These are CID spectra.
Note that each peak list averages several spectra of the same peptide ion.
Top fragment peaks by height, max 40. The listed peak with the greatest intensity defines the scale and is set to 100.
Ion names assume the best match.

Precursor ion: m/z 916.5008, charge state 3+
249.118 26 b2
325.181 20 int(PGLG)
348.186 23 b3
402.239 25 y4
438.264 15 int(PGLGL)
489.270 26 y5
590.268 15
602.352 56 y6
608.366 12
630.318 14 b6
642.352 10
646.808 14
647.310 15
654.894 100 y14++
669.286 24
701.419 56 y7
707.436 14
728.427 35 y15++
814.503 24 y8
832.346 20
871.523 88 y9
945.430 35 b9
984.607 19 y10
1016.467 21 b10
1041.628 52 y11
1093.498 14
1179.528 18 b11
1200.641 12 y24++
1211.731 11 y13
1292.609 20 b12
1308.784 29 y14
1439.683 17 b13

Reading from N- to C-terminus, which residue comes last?
Arginine, i.e. R.

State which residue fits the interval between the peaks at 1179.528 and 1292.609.
A gap of 113.081 fits leucine or isoleucine (L/I), residue mass 113.084.

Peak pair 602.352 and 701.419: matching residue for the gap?
Difference 99.067, in line with valine (V) (residue mass 99.068).

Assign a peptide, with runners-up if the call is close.
TFVPGQSNNAYIFPGLGLGLVISGAVR
ID confidence: 0.99

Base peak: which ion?
Ion: y14++. m/z: 654.894. Corresponds to the last 14 residues (PGLGLGLVISGAVR), charge 2+.

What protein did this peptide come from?
NADP-dependent malic enzyme, chloroplastic (MOD1, P16243), residues 529 to 555.